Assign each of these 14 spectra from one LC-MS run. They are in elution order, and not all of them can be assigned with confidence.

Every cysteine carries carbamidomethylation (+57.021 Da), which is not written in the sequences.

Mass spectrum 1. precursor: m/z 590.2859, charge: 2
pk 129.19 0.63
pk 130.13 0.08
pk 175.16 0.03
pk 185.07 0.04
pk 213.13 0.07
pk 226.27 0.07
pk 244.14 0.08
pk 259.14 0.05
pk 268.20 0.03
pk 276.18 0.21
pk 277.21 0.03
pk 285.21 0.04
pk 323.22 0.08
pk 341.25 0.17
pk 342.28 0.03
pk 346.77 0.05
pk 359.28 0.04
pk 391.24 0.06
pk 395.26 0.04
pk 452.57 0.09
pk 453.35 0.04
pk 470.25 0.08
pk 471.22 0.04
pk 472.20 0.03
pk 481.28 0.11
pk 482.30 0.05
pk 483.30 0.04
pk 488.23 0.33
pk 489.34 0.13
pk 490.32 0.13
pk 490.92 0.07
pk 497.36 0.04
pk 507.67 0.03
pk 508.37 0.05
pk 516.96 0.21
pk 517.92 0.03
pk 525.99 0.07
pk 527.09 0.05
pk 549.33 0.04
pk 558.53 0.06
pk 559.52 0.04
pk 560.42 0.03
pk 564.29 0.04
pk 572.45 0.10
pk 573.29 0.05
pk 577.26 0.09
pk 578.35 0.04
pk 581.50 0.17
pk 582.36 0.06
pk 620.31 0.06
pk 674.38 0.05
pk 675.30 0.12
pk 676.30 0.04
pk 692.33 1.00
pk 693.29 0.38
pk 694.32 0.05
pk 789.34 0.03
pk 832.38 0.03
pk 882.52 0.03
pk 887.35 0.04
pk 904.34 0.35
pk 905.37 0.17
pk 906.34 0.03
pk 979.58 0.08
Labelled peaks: 276.18 = y2; 391.24 = y3; 488.23 = y4; 244.14 = b2; 577.26 = b5; 692.33 = b6; 789.34 = b7; 904.34 = b8; 259.14 = y2-NH3; 470.25 = y4-H2O; 226.27 = b2-H2O; 675.30 = b6-NH3; 887.35 = b8-NH3; 129.19 = a1; 549.33 = a5; 581.50 = parent-H2O(2+); 578.35 = b5 13C; 676.30 = b6-NH3 13C; 693.29 = b6 13C; 905.37 = b8 13C
Possible identities:
* RSYVAN[+0.9840]PDEK - 70%

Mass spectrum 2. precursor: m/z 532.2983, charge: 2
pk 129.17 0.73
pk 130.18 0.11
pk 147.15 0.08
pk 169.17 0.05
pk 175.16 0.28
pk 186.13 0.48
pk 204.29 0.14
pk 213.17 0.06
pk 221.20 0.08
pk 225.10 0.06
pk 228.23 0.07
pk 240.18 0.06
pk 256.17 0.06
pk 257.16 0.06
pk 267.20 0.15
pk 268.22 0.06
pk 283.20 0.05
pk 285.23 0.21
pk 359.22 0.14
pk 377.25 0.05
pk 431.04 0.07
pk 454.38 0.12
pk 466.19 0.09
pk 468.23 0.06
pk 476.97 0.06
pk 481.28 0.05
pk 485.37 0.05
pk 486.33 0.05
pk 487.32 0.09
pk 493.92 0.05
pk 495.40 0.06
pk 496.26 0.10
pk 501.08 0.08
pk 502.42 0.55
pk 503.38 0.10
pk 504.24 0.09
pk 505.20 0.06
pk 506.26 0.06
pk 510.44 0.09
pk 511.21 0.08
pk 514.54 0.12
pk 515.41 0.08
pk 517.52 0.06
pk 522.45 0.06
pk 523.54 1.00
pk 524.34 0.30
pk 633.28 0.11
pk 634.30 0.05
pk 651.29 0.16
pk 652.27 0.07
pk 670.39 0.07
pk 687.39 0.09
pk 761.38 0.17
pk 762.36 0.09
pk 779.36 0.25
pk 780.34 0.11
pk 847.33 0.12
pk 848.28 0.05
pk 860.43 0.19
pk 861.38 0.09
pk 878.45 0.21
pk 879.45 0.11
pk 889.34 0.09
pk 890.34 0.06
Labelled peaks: 147.15 = y1; 651.29 = y5; 779.36 = y6; 878.45 = y7; 186.13 = b2; 285.23 = b3; 670.39 = b6; 860.43 = b7; 129.17 = y1-H2O; 377.25 = y3-NH3; 633.28 = y5-H2O; 761.38 = y6-H2O; 169.17 = b2-NH3; 267.20 = b3-H2O; 257.16 = a3; 523.54 = parent-H2O(2+); 780.34 = y6 13C; 879.45 = y7 13C
Possible identities:
* GKVKEQW[+3.9949]GK - 90%
Calculated mass: 1062.5822 Da
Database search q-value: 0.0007
From protein: UPF0337 protein YjbJ (yjbJ, P68207)

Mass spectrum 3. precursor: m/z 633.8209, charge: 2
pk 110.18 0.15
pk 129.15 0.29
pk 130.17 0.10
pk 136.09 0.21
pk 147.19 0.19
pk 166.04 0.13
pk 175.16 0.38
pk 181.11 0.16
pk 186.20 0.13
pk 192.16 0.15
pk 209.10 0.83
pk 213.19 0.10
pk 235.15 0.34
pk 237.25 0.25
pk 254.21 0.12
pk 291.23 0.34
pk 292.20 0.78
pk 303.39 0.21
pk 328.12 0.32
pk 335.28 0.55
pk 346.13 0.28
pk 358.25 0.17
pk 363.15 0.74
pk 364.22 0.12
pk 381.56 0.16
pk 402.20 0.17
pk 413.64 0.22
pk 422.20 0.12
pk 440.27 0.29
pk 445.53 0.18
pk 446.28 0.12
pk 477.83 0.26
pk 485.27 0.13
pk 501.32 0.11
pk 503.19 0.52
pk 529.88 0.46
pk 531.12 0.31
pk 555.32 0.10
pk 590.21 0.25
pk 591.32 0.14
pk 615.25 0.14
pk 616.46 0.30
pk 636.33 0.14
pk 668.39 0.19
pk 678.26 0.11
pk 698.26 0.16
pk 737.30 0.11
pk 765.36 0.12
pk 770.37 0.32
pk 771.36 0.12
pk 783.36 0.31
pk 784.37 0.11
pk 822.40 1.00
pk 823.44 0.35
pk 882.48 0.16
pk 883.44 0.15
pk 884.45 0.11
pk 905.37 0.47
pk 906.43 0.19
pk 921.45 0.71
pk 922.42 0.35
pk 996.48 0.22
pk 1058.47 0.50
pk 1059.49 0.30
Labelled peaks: 175.16 = y1; 446.28 = y4; 636.33 = y5; 765.36 = y6; 822.40 = y7; 921.45 = y8; 1058.47 = y9; 529.88 = y9(2+); 209.10 = b2; 346.13 = b3; 328.12 = b3-H2O; 181.11 = a2; 110.18 = Imm-H; 823.44 = y7 13C; 922.42 = y8 13C; 1059.49 = y9 13C
Possible identities:
* AHHVGEW[+3.9949]ASLR - 90%
Calculated mass: 1265.6265 Da
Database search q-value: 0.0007
From protein: Uncharacterized protein YccJ (yccJ, P0AB16)

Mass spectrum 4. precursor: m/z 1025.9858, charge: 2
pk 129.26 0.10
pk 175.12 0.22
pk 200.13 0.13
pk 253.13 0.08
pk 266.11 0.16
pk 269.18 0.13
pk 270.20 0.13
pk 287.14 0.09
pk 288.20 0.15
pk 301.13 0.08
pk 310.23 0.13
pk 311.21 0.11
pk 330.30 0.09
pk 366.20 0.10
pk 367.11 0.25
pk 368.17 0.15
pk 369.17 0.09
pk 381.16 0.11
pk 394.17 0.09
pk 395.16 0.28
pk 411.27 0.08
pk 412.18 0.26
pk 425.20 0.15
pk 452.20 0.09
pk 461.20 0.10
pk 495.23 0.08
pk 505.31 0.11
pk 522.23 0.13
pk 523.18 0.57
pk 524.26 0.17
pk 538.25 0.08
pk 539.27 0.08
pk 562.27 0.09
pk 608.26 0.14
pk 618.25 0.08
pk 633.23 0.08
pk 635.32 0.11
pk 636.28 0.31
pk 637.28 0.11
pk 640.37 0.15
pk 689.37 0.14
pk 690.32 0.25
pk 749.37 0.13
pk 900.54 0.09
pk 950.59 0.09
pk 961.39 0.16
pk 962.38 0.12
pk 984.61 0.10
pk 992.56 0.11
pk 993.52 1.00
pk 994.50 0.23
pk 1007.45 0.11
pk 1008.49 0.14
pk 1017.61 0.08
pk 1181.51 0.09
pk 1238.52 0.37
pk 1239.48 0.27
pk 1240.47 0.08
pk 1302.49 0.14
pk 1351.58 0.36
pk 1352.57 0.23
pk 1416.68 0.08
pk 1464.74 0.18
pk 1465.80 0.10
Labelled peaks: 175.12 = y1; 461.20 = y4; 562.27 = y5; 633.23 = y6; 1302.49 = y12; 395.16 = b4; 523.18 = b5; 636.28 = b6; 749.37 = b7; 618.25 = b6-H2O; 1238.52 = b12-NH3; 367.11 = a4; 495.23 = a5; 608.26 = a6; 524.26 = b5 13C; 637.28 = b6 13C; 1239.48 = b12-NH3 13C
Possible identities:
* AAN[+0.9840]HQIIGSSQM[+15.9949]YATAQSR - 65%
* AANHQ[+0.9840]IIGSSQM[+15.9949]YATAQSR - 20%
The doubt is over which residue is modified.
From protein: UPF0339 protein YegP (yegP, Q8X7I0)

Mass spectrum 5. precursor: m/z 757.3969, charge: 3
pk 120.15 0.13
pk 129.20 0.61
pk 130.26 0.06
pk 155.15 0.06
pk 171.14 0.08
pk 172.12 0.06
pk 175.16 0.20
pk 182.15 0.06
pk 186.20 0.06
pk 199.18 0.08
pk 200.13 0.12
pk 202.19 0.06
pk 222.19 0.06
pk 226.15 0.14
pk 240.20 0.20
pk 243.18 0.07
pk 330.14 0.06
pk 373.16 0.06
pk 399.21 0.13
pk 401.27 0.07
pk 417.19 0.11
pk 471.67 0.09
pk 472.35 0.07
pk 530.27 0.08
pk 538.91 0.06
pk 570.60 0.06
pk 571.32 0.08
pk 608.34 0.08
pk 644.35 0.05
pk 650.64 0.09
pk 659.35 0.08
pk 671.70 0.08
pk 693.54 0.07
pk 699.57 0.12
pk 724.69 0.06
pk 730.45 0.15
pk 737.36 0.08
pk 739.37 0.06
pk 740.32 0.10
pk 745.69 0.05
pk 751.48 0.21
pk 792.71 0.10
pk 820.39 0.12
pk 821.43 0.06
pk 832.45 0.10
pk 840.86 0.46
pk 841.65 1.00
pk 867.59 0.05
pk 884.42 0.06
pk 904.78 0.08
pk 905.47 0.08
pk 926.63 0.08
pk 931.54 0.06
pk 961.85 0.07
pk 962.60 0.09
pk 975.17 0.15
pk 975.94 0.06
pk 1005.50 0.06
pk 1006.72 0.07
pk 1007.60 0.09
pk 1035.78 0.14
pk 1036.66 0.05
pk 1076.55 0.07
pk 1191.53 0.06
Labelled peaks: 175.16 = y1; 471.67 = y8(2+); 699.57 = y12(2+); 792.71 = y14(2+); 840.86 = y15(2+); 904.78 = y16(2+); 1035.78 = y18(2+); 200.13 = b2; 884.42 = b16(2+); 182.15 = b2-H2O; 330.14 = b3-NH3; 571.32 = b5-H2O; 751.48 = parent-H2O(3+); 120.15 = Imm-F
Possible identities:
* QAFNKPGELNIDRVNAQQAR picked at isotope +1 - 55%
* QAFNKPGELNIDRVNAQ[+0.9840]QAR - 15%
* QAFNKPGELNIDRVNAQQ[+0.9840]AR - 10%
* QAFNKPGELNIDRVN[+0.9840]AQQAR - 5%
From protein: DNA topoisomerase 1 (topA, P06612)

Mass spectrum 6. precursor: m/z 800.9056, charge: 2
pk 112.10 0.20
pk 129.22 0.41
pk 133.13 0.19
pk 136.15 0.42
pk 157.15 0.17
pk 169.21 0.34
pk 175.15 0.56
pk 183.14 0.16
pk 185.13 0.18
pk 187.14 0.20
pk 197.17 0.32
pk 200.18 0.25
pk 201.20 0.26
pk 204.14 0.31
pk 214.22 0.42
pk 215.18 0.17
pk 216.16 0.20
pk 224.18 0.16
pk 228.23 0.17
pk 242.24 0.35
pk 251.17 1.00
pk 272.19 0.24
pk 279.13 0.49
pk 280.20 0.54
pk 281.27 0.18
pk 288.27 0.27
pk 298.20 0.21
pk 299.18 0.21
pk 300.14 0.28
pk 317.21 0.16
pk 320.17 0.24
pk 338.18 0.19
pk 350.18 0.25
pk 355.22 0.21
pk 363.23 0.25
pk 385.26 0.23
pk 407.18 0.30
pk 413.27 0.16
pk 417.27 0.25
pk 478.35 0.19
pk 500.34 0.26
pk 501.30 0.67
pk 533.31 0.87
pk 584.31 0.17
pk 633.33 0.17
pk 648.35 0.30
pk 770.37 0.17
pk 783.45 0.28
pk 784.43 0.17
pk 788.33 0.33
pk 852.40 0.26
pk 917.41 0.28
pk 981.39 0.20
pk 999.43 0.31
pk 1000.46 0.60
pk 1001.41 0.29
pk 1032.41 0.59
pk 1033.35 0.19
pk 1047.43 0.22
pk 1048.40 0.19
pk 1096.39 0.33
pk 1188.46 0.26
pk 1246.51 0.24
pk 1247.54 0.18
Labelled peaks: 175.15 = y1; 288.27 = y2; 417.27 = y3; 633.33 = y5; 770.37 = y6; 1047.43 = y8; 1246.51 = y10; 242.24 = b2; 355.22 = b3; 157.15 = y1-H2O; 224.18 = b2-H2O; 338.18 = b3-NH3; 214.22 = a2; 1247.54 = y10 13C
Possible identities:
* QLIAQSW[+3.9949]HTDEIR - 85%
Calculated mass: 1599.8005 Da
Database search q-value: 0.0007
From protein: Phosphoenolpyruvate carboxylase (ppc, Q8X743)

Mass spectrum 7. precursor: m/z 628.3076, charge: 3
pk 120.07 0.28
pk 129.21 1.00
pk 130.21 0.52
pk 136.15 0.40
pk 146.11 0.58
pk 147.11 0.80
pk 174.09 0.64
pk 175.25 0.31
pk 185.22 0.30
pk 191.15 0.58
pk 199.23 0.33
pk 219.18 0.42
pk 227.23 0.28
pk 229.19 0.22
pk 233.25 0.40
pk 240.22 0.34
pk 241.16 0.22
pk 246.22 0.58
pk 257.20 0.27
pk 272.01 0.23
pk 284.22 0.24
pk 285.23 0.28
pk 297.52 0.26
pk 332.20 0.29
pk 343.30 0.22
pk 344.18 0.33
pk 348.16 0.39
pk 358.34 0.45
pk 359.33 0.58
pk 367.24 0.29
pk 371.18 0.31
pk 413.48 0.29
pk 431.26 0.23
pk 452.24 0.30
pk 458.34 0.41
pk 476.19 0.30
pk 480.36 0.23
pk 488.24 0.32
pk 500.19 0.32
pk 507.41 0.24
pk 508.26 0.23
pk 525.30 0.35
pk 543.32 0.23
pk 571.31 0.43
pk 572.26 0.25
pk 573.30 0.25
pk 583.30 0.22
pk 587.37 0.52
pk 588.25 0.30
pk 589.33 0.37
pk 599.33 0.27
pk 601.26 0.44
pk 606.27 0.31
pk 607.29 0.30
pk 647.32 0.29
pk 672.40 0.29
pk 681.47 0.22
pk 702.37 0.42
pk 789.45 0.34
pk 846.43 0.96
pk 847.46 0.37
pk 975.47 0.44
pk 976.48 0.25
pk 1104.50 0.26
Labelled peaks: 147.11 = y1; 246.22 = y2; 359.33 = y3; 458.34 = y4; 587.37 = y5; 702.37 = y6; 789.45 = y7; 846.43 = y8; 975.47 = y9; 488.24 = y9(2+); 1104.50 = y10; 219.18 = b2; 348.16 = b3; 476.19 = b4; 589.33 = b5; 229.19 = y2-NH3; 571.31 = b5-H2O; 120.07 = a1; 191.15 = a2; 847.46 = y8 13C; 976.48 = y9 13C
Possible identities:
* M[+15.9949]AEKIW[+3.9949]EEGSDEVLVK - 90%
Calculated mass: 1881.9030 Da
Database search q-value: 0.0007
From protein: Uncharacterized protein YccJ (yccJ, P0AB16)

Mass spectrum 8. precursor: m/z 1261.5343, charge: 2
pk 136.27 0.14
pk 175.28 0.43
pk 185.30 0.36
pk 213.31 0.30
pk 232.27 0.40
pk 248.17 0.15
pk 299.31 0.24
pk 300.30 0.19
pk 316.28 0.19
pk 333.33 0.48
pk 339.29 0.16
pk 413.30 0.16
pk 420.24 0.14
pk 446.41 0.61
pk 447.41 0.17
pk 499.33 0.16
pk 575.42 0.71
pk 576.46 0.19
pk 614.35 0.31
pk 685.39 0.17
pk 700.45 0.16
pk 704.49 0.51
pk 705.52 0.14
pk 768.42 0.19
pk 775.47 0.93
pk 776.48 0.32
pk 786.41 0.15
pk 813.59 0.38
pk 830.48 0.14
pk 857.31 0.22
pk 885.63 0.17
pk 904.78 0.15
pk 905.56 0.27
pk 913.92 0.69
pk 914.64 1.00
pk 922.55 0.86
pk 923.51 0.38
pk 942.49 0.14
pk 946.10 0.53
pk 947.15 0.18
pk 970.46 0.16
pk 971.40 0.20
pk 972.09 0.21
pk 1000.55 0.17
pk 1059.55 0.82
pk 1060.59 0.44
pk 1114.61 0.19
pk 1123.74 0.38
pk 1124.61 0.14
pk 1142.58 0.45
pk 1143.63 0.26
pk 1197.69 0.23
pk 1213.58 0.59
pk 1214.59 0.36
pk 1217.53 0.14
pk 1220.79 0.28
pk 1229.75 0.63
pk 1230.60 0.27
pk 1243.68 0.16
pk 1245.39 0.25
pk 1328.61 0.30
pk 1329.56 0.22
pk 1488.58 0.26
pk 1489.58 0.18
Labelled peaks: 175.28 = y1; 232.27 = y2; 333.33 = y3; 446.41 = y4; 575.42 = y5; 704.49 = y6; 775.47 = y7; 922.55 = y8; 1059.55 = y9; 946.10 = y17(2+); 213.31 = b2; 300.30 = b3; 970.46 = b10; 316.28 = y3-NH3; 905.56 = y8-NH3; 499.33 = b5-H2O; 614.35 = b6-H2O; 185.30 = a2; 942.49 = a10; 447.41 = y4 13C; 576.46 = y5 13C; 705.52 = y6 13C; 776.48 = y7 13C; 923.51 = y8 13C; 1060.59 = y9 13C
Possible identities:
* VLSCGN[+0.9840]GGSHCDAM[+15.9949]HFAEELTGR - 90%
Calculated mass: 2521.0420 Da
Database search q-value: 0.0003
From protein: Phosphoheptose isomerase (gmhA, P63225)

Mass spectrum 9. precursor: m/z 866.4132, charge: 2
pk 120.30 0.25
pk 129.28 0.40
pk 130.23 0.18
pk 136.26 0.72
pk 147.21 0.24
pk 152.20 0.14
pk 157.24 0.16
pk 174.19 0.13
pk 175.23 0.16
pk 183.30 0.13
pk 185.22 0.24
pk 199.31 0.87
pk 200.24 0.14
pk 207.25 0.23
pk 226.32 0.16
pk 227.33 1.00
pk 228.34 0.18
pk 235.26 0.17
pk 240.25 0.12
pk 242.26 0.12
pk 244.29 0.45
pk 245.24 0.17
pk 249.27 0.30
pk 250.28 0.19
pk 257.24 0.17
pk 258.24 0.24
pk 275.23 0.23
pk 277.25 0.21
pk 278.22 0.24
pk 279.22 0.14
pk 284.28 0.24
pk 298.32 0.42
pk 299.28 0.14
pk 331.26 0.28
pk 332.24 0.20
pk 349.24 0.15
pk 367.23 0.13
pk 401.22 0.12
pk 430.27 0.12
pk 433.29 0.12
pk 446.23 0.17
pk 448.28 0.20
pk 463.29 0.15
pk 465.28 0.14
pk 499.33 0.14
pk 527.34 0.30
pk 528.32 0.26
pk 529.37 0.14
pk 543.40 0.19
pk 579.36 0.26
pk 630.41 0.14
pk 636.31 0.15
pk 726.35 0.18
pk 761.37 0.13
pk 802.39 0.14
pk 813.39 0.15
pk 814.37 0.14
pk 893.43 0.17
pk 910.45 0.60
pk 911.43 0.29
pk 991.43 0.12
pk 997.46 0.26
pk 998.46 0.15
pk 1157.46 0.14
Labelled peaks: 147.21 = y1; 275.23 = y2; 465.28 = y3; 579.36 = y4; 726.35 = y5; 813.39 = y6; 910.45 = y7; 997.46 = y8; 499.33 = y8(2+); 1157.46 = y9; 636.31 = y10(2+); 227.33 = b2; 298.32 = b3; 257.24 = y2-H2O; 258.24 = y2-NH3; 448.28 = y3-NH3; 199.31 = a2; 433.29 = a4; 129.28 = y1-H2O or y2-H2O(2+); 136.26 = Imm-Y; 911.43 = y7 13C; 998.46 = y8 13C
Possible identities:
* LLAYNCSPSFNW[+3.9949]QK - 90%
Calculated mass: 1730.8086 Da
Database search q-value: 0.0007
From protein: Isocitrate lyase (aceA, P0A9G6)

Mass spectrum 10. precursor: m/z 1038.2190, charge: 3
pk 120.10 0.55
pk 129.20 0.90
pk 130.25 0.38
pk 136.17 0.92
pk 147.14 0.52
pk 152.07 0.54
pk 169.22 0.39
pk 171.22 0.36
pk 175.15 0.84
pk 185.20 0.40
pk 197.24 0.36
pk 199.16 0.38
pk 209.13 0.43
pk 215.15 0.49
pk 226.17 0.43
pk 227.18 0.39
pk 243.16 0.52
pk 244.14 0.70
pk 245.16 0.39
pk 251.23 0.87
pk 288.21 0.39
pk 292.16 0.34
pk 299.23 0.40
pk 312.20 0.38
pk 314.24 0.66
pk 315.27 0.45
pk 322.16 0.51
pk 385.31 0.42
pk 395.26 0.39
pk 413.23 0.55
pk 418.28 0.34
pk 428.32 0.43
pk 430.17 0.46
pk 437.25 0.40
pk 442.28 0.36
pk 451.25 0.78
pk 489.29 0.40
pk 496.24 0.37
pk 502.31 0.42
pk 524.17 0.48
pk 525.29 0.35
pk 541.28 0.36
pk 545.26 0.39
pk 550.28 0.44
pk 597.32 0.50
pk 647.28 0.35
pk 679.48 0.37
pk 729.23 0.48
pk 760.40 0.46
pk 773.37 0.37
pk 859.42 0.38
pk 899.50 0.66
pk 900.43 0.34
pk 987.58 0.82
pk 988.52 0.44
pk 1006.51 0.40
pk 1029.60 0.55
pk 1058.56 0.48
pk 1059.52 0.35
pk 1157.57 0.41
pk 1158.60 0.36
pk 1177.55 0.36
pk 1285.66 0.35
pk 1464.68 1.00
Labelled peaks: 175.15 = y1; 760.40 = y7; 859.42 = y8; 292.16 = b3; 679.48 = b13(2+); 729.23 = b14(2+); 524.17 = b15(3+); 1006.51 = b19(2+); 647.28 = y6 or b6; 120.10 = Imm-F
Possible identities:
* SGFINKEGTRPAVVIPTNEELVIAQDASR picked at isotope +1 - 80%

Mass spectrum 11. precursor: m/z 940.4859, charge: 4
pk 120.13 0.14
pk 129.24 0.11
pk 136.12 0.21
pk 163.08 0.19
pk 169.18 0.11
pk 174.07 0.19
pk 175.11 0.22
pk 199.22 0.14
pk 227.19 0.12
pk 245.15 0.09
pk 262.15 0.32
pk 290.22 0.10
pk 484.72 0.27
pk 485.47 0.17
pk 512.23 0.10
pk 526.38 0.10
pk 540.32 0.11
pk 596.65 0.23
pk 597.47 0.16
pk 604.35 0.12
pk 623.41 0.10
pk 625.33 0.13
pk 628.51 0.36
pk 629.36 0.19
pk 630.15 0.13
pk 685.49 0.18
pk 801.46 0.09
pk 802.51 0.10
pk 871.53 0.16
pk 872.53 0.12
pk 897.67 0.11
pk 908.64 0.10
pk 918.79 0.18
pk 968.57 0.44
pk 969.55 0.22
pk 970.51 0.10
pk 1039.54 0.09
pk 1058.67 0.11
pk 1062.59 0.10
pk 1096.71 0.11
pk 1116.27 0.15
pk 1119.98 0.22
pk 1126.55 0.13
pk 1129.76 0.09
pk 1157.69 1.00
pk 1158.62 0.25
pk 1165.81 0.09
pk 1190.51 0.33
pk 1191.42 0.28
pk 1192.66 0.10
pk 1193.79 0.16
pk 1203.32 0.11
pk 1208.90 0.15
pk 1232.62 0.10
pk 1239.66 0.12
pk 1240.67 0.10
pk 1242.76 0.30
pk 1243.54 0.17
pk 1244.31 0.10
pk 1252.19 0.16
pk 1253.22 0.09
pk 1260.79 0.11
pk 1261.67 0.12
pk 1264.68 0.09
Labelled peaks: 175.11 = y1; 628.51 = y5; 685.49 = y6; 871.53 = y8; 968.57 = y9; 1239.66 = y12; 1129.76 = y20(2+); 1242.76 = y22(2+); 1157.69 = y32(3+); 1190.51 = y33(3+); 290.22 = b2; 540.32 = b10(2+); 1203.32 = b21(2+); 1260.79 = b22(2+); 1062.59 = b10-NH3; 163.08 = a1; 262.15 = a2; 120.13 = Imm-F; 629.36 = y5 13C; 969.55 = y9 13C; 1240.67 = y12 13C
Possible identities:
* W[+3.9949]VLASRPHGAPVPENFRLEEDDVATPGEGQVLLR - 40%

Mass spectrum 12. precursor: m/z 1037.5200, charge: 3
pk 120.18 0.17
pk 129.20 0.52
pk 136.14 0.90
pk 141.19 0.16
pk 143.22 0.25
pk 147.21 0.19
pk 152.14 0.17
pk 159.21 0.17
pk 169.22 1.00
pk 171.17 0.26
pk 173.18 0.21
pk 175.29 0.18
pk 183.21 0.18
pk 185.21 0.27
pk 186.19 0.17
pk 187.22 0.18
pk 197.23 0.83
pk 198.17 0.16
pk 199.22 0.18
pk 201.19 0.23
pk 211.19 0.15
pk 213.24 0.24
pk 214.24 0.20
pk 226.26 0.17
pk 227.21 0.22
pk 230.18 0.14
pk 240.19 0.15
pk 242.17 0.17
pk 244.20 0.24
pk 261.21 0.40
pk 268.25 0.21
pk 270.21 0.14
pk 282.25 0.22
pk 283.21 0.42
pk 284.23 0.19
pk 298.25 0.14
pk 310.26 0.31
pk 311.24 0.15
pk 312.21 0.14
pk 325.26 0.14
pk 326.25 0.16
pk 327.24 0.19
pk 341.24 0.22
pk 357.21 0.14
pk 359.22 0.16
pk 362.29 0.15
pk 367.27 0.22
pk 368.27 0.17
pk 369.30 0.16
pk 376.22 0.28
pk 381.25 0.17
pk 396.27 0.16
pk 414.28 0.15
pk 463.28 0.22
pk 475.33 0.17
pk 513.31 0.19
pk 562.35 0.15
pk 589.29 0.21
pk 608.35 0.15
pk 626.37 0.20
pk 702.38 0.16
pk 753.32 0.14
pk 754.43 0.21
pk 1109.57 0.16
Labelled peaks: 147.21 = y1; 261.21 = y2; 376.22 = y3; 475.33 = y4; 589.29 = y5; 702.38 = y6; 171.17 = b2; 268.25 = b3; 367.27 = b4; 129.20 = y1-H2O; 244.20 = y2-NH3; 359.22 = y3-NH3; 143.22 = a2; 240.19 = a3; 120.18 = Imm-F; 136.14 = Imm-Y
Possible identities:
* GIPVIATSSTCTFALRDEYPEVLNVDNK picked at isotope +1 - 65%

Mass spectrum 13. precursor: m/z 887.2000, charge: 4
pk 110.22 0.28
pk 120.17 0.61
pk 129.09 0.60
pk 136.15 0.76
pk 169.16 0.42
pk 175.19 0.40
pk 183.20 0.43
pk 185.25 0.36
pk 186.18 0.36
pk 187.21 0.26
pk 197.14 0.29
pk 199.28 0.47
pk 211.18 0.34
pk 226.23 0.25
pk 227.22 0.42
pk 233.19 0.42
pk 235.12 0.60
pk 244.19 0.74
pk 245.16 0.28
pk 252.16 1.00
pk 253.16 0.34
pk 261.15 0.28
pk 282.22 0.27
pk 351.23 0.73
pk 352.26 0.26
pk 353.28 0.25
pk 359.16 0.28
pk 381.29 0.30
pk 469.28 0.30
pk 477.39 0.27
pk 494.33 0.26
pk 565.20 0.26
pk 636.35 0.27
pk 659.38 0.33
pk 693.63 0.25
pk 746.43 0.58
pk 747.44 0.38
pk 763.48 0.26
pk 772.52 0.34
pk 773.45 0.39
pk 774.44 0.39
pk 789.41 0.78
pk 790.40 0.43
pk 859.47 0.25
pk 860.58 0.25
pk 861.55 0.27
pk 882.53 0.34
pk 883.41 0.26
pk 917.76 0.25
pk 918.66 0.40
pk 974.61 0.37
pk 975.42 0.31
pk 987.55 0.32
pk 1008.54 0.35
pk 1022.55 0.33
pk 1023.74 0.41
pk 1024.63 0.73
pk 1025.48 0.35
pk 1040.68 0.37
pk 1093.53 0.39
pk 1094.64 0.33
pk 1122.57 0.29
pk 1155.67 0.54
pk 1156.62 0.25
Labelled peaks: 175.19 = y1; 789.41 = y6; 1155.67 = y20(2+); 252.16 = b2; 351.23 = b3; 1122.57 = b22-NH3(2+) or b22-H2O(2+); 110.22 = Imm-H; 120.17 = Imm-F; 136.15 = Imm-Y; 790.40 = y6 13C
Possible identities:
* NHVPVLAIAAHIPSSEIGSGYFQ[+0.9840]ETHPQELFR - 20%
* NHVPVLAIAAHIPSSEIGSGYFQETHPQ[+0.9840]ELFR - 10%
* N[+0.9840]HVPVLAIAAHIPSSEIGSGYFQETHPQELFR - 10%
* NHVPVLAIAAHIPSSEIGSGYFQETHPQELFR picked at isotope +1 - 5%

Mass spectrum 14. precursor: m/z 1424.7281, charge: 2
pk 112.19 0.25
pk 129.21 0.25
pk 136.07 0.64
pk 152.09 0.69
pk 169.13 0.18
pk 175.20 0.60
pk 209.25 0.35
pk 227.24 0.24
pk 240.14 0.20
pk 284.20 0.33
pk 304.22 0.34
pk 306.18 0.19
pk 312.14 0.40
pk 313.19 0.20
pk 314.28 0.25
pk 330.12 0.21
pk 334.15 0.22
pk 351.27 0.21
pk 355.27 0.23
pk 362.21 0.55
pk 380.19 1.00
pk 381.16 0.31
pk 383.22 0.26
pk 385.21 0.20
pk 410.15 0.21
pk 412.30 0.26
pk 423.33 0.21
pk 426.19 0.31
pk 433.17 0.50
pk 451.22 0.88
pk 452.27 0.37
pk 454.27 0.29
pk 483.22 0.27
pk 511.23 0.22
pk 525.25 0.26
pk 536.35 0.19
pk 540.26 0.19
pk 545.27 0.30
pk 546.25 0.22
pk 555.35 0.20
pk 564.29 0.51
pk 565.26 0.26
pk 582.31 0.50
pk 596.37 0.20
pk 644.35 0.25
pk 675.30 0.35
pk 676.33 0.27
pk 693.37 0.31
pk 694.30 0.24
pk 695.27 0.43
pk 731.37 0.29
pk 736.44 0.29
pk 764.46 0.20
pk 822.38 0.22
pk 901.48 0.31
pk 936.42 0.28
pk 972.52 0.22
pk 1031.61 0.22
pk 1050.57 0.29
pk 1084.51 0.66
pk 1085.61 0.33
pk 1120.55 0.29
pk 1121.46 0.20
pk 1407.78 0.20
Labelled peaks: 175.20 = y1; 304.22 = y2; 433.17 = y3; 675.30 = y5; 1084.51 = y9; 380.19 = b3; 451.22 = b4; 564.29 = b5; 693.37 = b6; 822.38 = b7; 936.42 = b8; 1120.55 = b10; 362.21 = b3-H2O; 1031.61 = b9-H2O; 536.35 = a5; 381.16 = b3 13C; 1085.61 = y9 13C; 1121.46 = b10 13C
Possible identities:
* ELHALEENLAIISNSEPAQLLEEER picked at isotope +1 - 98%
Calculated mass: 2846.4298 Da
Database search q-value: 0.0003
From protein: UPF0229 protein YeaH (yeaH, Q8XDT8)

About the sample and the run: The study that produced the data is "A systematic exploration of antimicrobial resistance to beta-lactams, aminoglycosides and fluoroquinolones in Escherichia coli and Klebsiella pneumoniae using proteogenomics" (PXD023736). This one is from Escherichia coli. Recorded for this sample: material: cell pellet; medium: Mueller-Hinton II broth; time: overnight culture. Protease for the digest: trypsin. Instrument = Orbitrap Fusion Lumos; fragmentation = HCD. Expect fragment mass errors of up to 0.5 m/z.